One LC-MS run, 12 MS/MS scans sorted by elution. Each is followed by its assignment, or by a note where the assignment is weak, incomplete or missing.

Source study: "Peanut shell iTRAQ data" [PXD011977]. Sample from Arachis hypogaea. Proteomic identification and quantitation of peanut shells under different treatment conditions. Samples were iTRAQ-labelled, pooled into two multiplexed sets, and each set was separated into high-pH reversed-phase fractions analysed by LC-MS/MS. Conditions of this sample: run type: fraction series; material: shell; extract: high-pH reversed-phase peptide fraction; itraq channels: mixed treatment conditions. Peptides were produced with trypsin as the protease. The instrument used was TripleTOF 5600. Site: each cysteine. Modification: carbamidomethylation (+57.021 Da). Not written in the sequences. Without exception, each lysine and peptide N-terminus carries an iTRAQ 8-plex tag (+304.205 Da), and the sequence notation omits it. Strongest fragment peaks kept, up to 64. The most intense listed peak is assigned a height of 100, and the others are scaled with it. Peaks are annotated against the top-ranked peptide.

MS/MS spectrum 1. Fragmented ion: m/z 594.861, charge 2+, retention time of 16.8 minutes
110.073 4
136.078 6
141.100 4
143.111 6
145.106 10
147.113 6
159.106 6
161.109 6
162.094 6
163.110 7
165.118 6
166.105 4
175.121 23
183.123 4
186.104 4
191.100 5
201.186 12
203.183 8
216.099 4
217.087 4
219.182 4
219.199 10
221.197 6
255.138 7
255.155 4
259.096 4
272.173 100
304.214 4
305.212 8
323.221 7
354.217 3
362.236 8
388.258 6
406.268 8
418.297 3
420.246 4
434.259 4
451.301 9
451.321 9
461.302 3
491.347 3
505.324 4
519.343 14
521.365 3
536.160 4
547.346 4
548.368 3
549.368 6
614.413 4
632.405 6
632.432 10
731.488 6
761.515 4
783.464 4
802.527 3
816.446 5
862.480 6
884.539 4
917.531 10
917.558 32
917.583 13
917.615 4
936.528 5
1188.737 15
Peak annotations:
y1	175.12
y2	272.17
y7	783.46
b1	406.27
b2	519.34
b3	632.43
b4	731.49
b5	802.53
b6	917.56
b3-H2O	614.41
a2	491.35
tag ion	305.21
Suggested sequence: TLLVADPR, probability 75%

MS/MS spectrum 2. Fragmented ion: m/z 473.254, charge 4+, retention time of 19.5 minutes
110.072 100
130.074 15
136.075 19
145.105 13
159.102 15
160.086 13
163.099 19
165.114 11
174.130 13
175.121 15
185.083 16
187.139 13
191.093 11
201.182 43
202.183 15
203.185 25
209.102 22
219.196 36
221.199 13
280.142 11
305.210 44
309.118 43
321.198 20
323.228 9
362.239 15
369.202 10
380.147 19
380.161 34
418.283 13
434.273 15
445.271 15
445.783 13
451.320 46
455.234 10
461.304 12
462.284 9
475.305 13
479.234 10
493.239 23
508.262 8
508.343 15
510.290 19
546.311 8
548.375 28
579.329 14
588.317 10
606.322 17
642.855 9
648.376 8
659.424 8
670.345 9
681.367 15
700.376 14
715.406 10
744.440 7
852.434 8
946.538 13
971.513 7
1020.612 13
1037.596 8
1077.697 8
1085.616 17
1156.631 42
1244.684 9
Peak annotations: no assignments
Suggested sequence: no confident match

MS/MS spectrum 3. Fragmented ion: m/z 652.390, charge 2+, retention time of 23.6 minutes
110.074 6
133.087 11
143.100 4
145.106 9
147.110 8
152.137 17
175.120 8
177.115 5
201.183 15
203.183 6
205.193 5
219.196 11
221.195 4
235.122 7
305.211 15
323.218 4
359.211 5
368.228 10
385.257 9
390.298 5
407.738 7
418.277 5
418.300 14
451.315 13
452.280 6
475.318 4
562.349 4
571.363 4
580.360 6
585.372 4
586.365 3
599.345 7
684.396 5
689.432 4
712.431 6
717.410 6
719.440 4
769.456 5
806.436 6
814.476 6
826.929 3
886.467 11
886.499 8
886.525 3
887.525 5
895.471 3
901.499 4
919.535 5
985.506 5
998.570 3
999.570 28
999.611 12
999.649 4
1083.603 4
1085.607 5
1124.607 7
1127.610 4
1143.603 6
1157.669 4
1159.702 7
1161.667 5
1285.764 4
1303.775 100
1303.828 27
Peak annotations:
y1	175.12
y3	385.26
y5	585.37
y8	886.50
b1	418.30
b6	919.54
y3-NH3	368.23
b7-H2O	998.57
a1	390.30
tag ion	305.21
Suggested sequence: LTAESIPLR, probability 40%
Looks chimeric with: FFLGTDSAPHEK/3 at m/z 653.02, with y2 580.36, b3 712.43, b4 769.46, y4 814.48, b8 1143.60

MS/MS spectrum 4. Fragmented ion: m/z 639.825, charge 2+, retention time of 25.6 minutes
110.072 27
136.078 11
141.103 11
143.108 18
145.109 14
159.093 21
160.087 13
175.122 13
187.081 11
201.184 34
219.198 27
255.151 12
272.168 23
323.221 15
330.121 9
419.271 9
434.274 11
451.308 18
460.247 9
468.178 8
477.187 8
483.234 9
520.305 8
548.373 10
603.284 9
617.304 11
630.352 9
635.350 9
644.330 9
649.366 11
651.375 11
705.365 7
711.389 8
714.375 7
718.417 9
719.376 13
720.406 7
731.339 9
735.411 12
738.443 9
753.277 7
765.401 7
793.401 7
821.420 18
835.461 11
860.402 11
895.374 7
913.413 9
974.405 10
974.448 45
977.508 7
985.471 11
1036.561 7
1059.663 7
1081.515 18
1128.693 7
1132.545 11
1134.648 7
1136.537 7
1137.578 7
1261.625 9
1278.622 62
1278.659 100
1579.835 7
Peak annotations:
y1	175.12
y2	272.17
y4	644.33
y6	860.40
b4	821.42
a2	520.31
precursor	1278.66
imm. W	159.09
Suggested sequence: NESWWPR, probability 75%

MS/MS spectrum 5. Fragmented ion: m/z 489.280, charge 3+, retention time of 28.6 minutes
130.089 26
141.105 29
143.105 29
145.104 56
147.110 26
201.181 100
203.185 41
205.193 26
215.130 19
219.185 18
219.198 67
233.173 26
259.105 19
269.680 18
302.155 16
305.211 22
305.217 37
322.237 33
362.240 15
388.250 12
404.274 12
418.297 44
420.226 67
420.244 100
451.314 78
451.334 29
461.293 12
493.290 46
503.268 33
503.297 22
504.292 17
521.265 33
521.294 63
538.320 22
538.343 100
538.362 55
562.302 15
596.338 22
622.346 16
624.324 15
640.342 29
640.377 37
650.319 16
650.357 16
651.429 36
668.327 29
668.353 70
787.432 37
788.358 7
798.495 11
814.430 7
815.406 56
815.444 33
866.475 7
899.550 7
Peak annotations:
y1	451.31
y2	538.34
y2(2+)	269.68
y3	651.43
y4	798.50
b1	420.24
b2	521.29
b3	668.35
b4	815.41
b2-H2O	503.27
b3-H2O	650.36
a2	493.29
tag ion	305.21
Suggested sequence: DTFFLSK, probability 90%
Molecular formula: C55[13C]14H108N14[15N]2O18; Bond coverage: 6 of 6; Organism: Arachis hypogaea

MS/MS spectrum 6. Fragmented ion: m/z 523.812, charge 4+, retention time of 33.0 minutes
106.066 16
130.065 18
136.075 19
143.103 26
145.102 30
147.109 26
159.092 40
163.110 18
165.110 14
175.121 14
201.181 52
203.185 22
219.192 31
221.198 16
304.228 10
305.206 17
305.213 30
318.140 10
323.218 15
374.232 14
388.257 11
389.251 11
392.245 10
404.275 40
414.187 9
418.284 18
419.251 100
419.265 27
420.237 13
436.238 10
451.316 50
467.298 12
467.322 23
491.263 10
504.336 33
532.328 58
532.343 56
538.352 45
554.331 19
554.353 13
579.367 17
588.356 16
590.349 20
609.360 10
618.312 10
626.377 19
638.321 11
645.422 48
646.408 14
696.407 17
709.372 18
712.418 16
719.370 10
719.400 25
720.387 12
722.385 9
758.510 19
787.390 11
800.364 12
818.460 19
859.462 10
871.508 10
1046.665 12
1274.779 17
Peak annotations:
y1	451.32
y3	1046.67
y4(2+)	588.36
y5	1274.78
b1	404.28
b2	590.35
b3	719.40
b4	818.46
imm. Y	136.08
imm. W	159.09
tag ion	305.21
Suggested sequence: VWEVVEYKK, probability 95%
Molecular formula: C78[13C]21H158N21[15N]3O24; Bond coverage: 7 of 8

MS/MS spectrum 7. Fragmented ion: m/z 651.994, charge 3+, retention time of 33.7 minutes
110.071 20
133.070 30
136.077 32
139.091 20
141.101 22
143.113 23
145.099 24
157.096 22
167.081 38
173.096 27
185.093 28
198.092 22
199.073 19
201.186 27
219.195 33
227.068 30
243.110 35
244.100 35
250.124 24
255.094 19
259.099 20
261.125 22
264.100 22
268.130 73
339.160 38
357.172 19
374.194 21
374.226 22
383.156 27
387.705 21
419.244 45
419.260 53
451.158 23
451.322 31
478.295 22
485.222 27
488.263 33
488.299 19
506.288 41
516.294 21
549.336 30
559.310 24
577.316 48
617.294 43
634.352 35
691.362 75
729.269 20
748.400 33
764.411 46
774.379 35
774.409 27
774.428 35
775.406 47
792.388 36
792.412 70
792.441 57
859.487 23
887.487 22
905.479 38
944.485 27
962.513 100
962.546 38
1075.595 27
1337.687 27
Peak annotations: no assignments
Suggested sequence: none found

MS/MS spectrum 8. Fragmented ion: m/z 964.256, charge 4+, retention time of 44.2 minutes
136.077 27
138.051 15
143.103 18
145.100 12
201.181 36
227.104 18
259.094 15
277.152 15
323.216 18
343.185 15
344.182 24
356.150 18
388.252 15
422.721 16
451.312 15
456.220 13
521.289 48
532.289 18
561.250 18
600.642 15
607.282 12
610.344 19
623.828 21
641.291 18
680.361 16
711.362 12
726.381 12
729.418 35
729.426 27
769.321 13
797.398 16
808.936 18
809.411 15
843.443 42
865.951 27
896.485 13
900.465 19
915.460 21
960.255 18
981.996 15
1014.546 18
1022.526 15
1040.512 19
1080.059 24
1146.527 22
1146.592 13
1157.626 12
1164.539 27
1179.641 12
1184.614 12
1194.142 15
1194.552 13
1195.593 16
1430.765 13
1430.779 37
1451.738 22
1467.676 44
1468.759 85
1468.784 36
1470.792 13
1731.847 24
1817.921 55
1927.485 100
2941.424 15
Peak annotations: no assignments
Suggested sequence: unknown

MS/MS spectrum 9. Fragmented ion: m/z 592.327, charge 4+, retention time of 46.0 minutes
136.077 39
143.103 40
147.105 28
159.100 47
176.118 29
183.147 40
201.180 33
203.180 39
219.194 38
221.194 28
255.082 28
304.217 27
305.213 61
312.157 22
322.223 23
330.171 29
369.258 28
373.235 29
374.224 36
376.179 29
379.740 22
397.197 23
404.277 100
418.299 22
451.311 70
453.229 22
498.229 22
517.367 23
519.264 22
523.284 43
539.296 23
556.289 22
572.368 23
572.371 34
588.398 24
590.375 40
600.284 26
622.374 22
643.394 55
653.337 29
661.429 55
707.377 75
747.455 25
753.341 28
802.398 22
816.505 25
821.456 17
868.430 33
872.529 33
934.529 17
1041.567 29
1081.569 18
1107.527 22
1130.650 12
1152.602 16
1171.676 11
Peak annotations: no assignments
Suggested sequence: no confident match

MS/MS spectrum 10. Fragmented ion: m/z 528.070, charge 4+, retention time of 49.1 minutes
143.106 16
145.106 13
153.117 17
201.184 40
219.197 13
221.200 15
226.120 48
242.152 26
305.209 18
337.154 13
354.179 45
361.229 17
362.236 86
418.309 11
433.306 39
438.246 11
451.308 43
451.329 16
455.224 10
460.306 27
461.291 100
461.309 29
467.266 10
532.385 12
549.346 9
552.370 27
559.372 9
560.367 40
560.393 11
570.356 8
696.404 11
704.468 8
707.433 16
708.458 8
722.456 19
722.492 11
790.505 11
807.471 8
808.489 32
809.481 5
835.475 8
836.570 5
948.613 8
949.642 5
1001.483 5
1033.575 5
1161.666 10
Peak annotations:
y2	552.37
b1	362.24
b2	461.31
b3	560.37
b4	707.43
b5	808.49
b8	1161.67
y4-H2O	704.47
a2	433.31
a3	532.39
int PQQ	354.18
int TPQQ	455.22
int PQQI	467.27
Suggested sequence: GVVFTPQQILGLTK, probability 85%
Molecular formula: C84[13C]14H165N23[15N]2O25; Bond coverage: 7 of 13

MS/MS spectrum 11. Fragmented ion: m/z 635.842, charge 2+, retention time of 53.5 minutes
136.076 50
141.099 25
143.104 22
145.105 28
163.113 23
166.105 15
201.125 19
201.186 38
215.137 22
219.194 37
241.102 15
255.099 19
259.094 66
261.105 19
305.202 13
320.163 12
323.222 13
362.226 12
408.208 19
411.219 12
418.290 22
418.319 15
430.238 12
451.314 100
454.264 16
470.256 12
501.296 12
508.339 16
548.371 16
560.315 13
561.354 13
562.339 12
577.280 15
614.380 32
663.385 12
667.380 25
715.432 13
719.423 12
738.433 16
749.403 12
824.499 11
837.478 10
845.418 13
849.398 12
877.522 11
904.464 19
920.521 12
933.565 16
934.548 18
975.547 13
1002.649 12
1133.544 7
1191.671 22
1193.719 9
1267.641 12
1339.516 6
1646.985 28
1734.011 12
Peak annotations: no assignments
Suggested sequence: no reliable match

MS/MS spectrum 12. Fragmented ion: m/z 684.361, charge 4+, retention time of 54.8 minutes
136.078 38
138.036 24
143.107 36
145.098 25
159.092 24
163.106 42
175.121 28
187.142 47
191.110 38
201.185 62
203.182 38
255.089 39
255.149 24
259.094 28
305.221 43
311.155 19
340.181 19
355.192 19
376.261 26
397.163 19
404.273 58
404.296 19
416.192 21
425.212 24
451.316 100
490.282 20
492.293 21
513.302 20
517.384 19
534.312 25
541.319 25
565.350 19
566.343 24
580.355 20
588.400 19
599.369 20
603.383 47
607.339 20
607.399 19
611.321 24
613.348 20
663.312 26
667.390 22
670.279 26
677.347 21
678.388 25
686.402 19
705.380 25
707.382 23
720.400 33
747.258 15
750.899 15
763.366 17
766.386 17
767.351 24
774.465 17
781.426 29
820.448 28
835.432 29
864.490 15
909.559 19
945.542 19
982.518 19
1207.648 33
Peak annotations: no assignments
Suggested sequence: no reliable match